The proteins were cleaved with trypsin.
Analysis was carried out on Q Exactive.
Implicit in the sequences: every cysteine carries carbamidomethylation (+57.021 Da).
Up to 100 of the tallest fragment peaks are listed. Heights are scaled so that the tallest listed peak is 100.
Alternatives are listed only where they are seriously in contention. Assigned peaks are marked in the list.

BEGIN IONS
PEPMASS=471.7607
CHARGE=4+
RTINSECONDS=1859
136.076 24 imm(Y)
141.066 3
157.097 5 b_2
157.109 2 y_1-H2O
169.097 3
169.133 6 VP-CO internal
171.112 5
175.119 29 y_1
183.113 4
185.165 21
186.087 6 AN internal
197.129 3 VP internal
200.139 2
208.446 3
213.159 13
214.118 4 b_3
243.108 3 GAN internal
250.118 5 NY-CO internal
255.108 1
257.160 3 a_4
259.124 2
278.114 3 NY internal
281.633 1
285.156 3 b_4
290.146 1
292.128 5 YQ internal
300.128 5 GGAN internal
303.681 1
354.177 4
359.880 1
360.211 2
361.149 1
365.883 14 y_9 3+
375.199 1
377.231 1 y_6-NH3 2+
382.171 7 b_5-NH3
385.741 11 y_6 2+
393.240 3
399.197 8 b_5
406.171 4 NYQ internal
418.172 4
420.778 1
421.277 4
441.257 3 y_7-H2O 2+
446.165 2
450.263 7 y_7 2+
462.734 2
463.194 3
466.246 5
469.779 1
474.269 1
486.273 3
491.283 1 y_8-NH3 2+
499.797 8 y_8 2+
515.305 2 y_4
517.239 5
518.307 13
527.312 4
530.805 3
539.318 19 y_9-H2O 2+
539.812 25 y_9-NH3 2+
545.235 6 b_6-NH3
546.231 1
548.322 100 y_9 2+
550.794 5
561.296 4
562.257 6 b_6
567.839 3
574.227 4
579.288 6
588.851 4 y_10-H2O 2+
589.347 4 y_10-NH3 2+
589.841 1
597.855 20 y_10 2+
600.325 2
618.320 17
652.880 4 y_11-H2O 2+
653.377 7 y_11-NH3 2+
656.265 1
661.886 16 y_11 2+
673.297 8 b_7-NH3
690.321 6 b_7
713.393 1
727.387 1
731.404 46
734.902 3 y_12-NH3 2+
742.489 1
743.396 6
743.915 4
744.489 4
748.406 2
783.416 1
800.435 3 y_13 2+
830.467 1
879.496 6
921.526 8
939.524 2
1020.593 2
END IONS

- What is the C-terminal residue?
  R = arginine.

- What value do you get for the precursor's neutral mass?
  1883.014 Da, from (m/z − 1.00728) × 4.

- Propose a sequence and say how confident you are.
  VGGANYQVPVEVRPSRR
Confidence in the match: 0.99

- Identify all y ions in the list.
  y1, y4, y6, y7, y8, y9, y10, y11 and y13.

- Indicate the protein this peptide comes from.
  Small ribosomal subunit protein uS7 (rpsG, A0AA88Z6Y0, Burkholderia cepacia), residues 80 to 96; the same sequence is also encoded elsewhere (other genes: 1).

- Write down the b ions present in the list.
  b2, b3, b4, b5, b6 and b7.